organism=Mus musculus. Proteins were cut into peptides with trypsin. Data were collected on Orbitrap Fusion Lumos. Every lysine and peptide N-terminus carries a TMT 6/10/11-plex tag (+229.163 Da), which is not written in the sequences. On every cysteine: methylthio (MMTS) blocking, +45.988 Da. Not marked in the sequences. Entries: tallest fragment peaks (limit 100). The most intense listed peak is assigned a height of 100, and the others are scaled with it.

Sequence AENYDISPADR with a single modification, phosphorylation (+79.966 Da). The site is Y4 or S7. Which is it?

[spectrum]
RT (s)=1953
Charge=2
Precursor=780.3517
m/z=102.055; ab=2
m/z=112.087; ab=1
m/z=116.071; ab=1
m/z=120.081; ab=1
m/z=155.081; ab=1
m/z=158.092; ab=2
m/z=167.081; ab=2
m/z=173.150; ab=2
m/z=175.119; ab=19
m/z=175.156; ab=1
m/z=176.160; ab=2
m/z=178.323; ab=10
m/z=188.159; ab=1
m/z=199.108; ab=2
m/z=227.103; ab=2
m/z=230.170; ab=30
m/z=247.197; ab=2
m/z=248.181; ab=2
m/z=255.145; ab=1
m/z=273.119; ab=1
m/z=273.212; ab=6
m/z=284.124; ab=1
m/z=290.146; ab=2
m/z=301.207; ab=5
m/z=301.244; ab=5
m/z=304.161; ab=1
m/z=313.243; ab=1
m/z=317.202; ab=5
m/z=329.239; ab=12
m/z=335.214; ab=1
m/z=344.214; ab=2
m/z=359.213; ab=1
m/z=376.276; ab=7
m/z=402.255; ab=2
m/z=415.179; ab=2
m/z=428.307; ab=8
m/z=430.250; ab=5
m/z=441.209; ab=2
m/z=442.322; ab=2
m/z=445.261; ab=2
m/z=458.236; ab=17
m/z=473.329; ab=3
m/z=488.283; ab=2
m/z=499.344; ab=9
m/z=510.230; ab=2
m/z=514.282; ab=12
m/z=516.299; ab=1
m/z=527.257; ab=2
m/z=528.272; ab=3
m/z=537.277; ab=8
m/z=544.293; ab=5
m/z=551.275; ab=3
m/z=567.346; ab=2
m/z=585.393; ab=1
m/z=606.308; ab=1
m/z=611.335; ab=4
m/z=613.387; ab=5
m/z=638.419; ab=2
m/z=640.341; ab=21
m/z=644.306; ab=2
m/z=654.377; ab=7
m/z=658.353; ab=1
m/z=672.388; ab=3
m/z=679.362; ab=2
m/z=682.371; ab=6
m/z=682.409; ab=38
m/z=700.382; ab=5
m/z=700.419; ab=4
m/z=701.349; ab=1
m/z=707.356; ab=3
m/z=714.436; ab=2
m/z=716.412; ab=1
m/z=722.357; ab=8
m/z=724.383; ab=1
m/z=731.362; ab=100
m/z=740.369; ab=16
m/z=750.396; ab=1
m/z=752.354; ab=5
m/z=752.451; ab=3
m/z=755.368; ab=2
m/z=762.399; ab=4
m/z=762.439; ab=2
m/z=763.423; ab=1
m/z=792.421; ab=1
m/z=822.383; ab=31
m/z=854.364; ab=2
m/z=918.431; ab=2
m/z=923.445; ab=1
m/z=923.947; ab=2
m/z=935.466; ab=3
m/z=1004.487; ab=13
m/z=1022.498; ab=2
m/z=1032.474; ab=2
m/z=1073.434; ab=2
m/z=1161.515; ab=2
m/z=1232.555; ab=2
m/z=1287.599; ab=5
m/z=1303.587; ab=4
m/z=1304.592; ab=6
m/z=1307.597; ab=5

The site of modification is S7; the peptide is AENYDIS(+79.97)PADR. Looking at b4 at 707.356, b5 at 822.383 and b6 at 935.466, the match is with S7, not with Y4.

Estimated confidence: 99%
Annotation:
m/z 102.055: Imm-E
m/z 112.087: Imm-R-NH3
m/z 158.092: y1-NH3
m/z 175.119: y1
m/z 230.170: whole tag
m/z 273.119: y2-NH3
m/z 273.212: a1
m/z 284.124: internal PAD
m/z 290.146: y2
m/z 301.207: b1
m/z 402.255: a2
m/z 430.250: b2
m/z 441.209: y4-NH3
m/z 458.236: y4
m/z 516.299: a3
m/z 544.293: b3
m/z 640.341: y6-H3PO4
m/z 679.362: a4
m/z 707.356: b4
m/z 731.362: precursor-H3PO4++
m/z 755.368: y7-H3PO4
m/z 822.383: b5
m/z 935.466: b6
m/z 1004.487: b7-H3PO4
m/z 1032.474: y9-H3PO4
m/z 1161.515: y10-H3PO4
m/z 1287.599: b10-H3PO4